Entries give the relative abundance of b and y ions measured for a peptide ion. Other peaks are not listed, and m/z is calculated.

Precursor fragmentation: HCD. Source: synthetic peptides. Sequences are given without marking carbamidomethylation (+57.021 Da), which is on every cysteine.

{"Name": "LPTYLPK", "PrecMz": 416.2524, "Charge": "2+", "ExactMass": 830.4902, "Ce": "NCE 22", "peak_list": [[718.413,380,"y6"],[621.361,210,"y5"],[588.339,20,"b5"],[520.313,40,"y4"],[475.255,30,"b4"],[359.710,999,"y6++"],[357.250,20,"y3"],[244.166,60,"y2"],[211.144,60,"b2"]]}

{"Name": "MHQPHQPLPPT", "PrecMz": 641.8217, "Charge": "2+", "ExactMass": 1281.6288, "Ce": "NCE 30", "peak_list": [[1066.525,60,"b9"],[1014.537,10,"y9"],[969.472,380,"b8"],[886.478,50,"y8"],[856.388,40,"b7"],[789.425,10,"y7"],[759.336,150,"b6"],[631.277,30,"b5"],[582.293,40,"b10++"],[533.766,140,"b9++"],[524.308,10,"y5"],[485.240,150,"b8++"],[428.698,50,"b7++"],[397.165,90,"b3"],[380.171,90,"b6++"],[314.171,999,"y3"],[269.107,120,"b2"],[217.118,320,"y2"],[120.066,10,"y1"]]}

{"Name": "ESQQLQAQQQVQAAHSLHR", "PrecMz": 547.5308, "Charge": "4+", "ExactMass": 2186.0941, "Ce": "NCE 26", "peak_list": [[791.427,215,"y7"],[737.387,822,"y13++"],[720.390,253,"y6"],[714.342,316,"b6"],[701.869,443,"y12++"],[649.353,190,"y5"],[637.839,999,"y11++"],[586.283,506,"b5"],[573.810,797,"y10++"],[534.613,177,"y14+++"],[509.781,847,"y9++"],[491.927,215,"y13+++"],[473.199,405,"b4"],[460.246,443,"y8++"],[396.217,126,"y7++"],[345.140,126,"b3"],[175.119,152,"y1"]]}

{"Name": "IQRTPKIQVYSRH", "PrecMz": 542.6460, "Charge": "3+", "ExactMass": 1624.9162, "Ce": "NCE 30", "peak_list": [[902.484,125,"y7"],[837.531,166,"b7"],[789.400,749,"y6"],[756.923,166,"y12++"],[735.931,250,"b12++"],[724.446,749,"b6"],[692.894,125,"y11++"],[661.342,958,"y5"],[614.364,83,"b10++"],[564.320,42,"y9++"],[562.273,999,"y4"],[532.832,291,"b9++"],[499.299,250,"b4"],[483.298,458,"b8++"],[451.746,250,"y7++"],[419.269,666,"b7++"],[399.210,250,"y3"],[398.251,83,"b3"],[395.204,166,"y6++"],[362.727,416,"b6++"],[242.150,166,"b2"],[156.077,208,"y1"]]}

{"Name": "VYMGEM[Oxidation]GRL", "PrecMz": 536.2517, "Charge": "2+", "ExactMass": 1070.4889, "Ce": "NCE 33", "peak_list": [[972.428,189,"y8"],[809.364,999,"y7"],[678.324,957,"y6"],[621.302,84,"y5"],[492.260,126,"y4"],[486.717,32,"y8++"],[405.186,126,"y7++"],[345.224,74,"y3"],[263.139,515,"b2"]]}

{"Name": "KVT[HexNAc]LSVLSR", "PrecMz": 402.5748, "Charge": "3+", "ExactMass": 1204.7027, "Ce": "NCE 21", "peak_list": [[732.414,19,"b5"],[674.420,358,"y6"],[561.336,792,"y5"],[474.303,490,"y4"],[375.235,999,"y3"],[262.151,358,"y2"],[237.655,94,"y4++"],[228.171,453,"b2"],[188.121,75,"y3++"],[175.119,113,"y1"]]}